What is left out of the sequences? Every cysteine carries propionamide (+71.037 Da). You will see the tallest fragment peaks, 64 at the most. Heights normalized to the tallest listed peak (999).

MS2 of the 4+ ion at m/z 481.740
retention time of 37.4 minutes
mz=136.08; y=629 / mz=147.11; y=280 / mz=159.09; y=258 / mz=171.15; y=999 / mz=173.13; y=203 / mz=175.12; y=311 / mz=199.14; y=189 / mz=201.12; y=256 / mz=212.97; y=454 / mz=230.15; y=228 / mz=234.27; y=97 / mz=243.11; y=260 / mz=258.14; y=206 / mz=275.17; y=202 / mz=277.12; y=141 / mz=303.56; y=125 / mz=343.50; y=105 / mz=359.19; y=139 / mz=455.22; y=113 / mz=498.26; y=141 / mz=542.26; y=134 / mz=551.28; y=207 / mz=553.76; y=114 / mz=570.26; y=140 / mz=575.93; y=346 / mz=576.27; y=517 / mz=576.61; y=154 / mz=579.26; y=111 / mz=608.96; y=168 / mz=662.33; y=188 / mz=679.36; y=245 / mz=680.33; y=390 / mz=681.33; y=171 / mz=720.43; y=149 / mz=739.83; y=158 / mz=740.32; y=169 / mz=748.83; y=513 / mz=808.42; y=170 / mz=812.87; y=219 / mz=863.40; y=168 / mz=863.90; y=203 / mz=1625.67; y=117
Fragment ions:
y1: 147.11
immonium W: 159.09
a2: 171.15
VT-CO internal: 173.13
b2: 199.14
VT internal: 201.12
TK internal: 230.15
y2-NH3: 258.14
y2: 275.17
EF internal: 277.12
TKE internal: 359.19
y12^3+: 542.26
y4: 551.28
y8-NH3^2+: 553.76
y13^3+: 575.93
y13^3+ iso1: 576.27
y14^3+: 608.96
y5-H2O: 662.33
y5: 680.33
y11-H2O^2+: 739.83
y11-NH3^2+: 740.32
y11^2+: 748.83
y6: 808.42
y12^2+: 812.87
y13^2+: 863.40
y13^2+ iso1: 863.90
Best match: VVTKEEDEWKEFEQK
Match confidence: near certain, 99%
Theoretical neutral mass: 1922.9262 Da
Intensity explained: 67%
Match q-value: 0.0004
From protein: CDV3 homolog (CDV3, E1BEM3)
Position in protein: 77-91
Order taken from the database: E5-W9, F12-E13

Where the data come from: Biological source: Bos taurus. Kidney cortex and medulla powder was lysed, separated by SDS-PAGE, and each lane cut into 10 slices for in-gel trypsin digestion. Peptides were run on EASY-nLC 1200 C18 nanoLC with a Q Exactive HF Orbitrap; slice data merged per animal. Sample details: strain: German Holstein; material: kidney cortex and medulla; medium: total mixed ration, 15% crude protein. Cleaved with trypsin. Instrument | Q Exactive HF.